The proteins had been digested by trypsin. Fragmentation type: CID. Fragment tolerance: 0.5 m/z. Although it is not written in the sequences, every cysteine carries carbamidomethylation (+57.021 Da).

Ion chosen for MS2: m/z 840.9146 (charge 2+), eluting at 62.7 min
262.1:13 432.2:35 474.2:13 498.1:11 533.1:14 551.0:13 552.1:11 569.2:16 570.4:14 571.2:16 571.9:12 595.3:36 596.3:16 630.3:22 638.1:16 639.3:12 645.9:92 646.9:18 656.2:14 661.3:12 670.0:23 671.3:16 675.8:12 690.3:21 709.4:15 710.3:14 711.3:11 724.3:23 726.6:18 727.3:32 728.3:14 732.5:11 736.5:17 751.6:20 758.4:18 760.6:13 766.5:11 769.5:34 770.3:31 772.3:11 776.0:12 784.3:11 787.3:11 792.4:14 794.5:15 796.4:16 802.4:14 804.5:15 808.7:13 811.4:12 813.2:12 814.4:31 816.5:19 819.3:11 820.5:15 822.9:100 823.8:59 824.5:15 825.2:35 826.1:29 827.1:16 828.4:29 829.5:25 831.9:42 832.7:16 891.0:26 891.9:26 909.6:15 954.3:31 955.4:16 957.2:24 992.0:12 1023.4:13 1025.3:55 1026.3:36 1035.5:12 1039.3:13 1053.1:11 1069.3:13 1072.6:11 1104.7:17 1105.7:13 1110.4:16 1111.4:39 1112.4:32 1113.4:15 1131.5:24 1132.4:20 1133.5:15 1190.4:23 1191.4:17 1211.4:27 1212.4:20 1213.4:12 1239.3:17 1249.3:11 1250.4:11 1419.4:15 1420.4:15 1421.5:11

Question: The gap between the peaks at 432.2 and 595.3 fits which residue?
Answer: The residue matching the gap of 163.1 is tyrosine (Y), residue mass 163.1.

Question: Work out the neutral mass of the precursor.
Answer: The calculation (m/z − 1.00728) × 2 returns 1679.815 Da.

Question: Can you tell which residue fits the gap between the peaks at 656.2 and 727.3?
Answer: Observed difference: 71.1. Matching residue: alanine (A). Residue mass: 71.0.

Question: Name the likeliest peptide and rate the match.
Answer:
  EVIQWAETEYGLSR [firm, 99%]

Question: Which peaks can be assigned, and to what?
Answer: 262.1 y2, 432.2 y4, 595.3 y5, 596.3 y5 13C, 638.1 b5-H2O, 656.2 b5, 724.3 y6, 727.3 b6, 728.3 b6 13C, 825.2 y7, 831.9 parent-H2O²⁺, 954.3 y8, 955.4 y8 13C, 957.2 b8, 1025.3 y9, 1026.3 y9 13C, 1069.3 b9-NH3, 1211.4 y10, 1212.4 y10 13C, 1249.3 b10, 1250.4 b10 13C, 1419.4 b12, 1420.4 b12 13C

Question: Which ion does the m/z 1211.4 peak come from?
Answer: At m/z 1211.4: y10, corresponding to the last 10 residues (WAETEYGLSR), charge 1+.

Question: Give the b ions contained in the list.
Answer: b5, b6, b8, b10 and b12.

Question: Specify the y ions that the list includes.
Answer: y2, y4, y5, y6, y7, y8, y9 and y10.